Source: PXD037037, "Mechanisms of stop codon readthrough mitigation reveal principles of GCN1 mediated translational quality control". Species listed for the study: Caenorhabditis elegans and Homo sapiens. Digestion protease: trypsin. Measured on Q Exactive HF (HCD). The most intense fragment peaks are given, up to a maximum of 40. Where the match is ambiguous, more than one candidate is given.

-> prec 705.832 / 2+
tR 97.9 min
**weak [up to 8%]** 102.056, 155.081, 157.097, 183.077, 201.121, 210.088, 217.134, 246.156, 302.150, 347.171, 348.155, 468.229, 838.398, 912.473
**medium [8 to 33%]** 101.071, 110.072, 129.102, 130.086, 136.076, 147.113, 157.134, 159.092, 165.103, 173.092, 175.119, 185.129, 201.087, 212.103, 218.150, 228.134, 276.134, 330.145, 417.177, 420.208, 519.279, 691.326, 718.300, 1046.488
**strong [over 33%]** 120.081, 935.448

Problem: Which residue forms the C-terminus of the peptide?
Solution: Lysine (K)

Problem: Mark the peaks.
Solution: y1 (147.11); y2 (218.15); y4 (420.21); y5 (519.28); y7 (691.33); y8 (838.40); y9 (935.45); y9++ (468.23); b2 (201.09); b3 (348.16); y1-H2O (129.10); y1-NH3 (130.09); y2-NH3 (201.12); y10-NH3 (1046.49); b2-H2O (183.08); b3-H2O (330.15); a1 (102.06); a2 (173.09); internal FQ (276.13); internal PFG (302.15); internal AFQ (347.17); internal PFGD (417.18); immonium Q (101.07); immonium F (120.08)

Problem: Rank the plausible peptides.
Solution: EAFQPFGDVSDAK
Match probability: 99%
Lower-ranked matches: -

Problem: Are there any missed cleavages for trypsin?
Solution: It has none.

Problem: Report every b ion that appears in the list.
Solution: b2 and b3.

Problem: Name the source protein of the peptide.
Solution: Cytotoxic granule-associated RNA binding protein tiar-1 (tiar-1, Q95QV8, Caenorhabditis elegans), residues 153 to 165.

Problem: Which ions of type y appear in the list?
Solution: y1, y2, y4, y5, y7, y8 and y9.